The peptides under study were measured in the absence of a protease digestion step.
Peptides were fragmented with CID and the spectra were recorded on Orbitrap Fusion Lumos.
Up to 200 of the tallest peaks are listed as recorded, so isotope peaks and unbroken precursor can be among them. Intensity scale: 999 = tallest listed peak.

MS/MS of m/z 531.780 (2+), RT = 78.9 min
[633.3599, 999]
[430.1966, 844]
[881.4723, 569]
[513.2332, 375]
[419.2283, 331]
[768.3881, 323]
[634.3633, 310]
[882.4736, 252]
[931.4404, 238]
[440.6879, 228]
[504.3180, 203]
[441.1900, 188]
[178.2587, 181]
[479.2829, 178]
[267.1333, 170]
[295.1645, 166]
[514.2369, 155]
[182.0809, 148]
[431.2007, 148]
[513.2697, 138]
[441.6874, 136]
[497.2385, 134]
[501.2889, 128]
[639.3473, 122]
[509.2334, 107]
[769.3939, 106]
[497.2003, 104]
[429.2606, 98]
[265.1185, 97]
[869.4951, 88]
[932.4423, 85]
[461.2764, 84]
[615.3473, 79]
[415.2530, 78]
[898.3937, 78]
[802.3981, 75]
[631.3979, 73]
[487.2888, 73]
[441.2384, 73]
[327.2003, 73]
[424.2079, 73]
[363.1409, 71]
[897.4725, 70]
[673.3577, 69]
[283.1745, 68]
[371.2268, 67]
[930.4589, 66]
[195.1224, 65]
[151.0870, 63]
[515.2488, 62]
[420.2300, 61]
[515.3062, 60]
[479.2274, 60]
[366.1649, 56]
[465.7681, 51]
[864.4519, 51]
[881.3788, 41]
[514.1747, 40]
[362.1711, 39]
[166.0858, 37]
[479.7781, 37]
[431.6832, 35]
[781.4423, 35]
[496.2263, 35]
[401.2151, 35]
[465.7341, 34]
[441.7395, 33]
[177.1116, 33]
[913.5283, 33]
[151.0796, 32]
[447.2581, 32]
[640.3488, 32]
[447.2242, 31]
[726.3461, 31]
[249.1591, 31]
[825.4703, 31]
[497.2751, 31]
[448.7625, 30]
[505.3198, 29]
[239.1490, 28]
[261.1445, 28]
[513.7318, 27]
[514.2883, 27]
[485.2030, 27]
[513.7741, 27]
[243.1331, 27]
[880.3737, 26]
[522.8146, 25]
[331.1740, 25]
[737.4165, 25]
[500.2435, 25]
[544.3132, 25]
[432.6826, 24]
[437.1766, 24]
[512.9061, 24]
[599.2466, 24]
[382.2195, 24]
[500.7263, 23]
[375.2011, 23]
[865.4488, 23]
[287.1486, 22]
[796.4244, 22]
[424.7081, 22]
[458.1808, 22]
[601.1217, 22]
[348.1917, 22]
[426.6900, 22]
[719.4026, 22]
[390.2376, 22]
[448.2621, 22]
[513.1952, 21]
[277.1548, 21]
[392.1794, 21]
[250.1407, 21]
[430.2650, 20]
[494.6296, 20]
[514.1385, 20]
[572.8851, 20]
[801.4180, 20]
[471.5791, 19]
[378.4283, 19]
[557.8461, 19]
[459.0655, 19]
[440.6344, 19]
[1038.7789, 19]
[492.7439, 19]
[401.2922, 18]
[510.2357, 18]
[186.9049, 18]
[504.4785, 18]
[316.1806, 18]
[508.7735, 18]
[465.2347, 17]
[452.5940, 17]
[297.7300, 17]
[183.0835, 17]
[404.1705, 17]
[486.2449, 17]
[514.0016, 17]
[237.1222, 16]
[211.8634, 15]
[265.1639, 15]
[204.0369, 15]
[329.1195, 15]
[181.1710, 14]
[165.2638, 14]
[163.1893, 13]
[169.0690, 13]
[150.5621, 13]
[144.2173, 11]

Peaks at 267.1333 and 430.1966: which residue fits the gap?
The difference is 163.0633, which corresponds to tyrosine (Y), residue mass 163.0633.

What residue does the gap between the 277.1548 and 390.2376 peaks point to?
Subtraction gives 113.0828, which matches the residue mass of leucine or isoleucine (L/I) (113.0841).

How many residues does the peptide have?
9 residues.

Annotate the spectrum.
- y1, 166.09
- a2, 249.16
- y2, 267.13
- b2, 277.15
- internal YIA, 348.19
- internal TYT, 366.16
- b3, 390.24
- internal YIAA, 419.23
- internal YIAA M+1, 420.23
- y3, 430.20
- y3 M+1, 431.20
- b4, 461.28
- y4-H2O, 513.23
- b6-H2O, 615.35
- b6, 633.36
- b6 M+1, 634.36
- y7-H2O, 768.39
- y7-H2O M+1, 769.39
- b7, 796.42
- b8, 897.47

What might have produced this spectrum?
{"IYIAATYTF": "almost certain"}

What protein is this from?
Intermembrane lipid transfer protein VPS13D (VPS13D, Q5THJ4), residues 3593 to 3601.

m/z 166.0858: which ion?
m/z 166.0858 = y1; the last residue (F), charge 1+.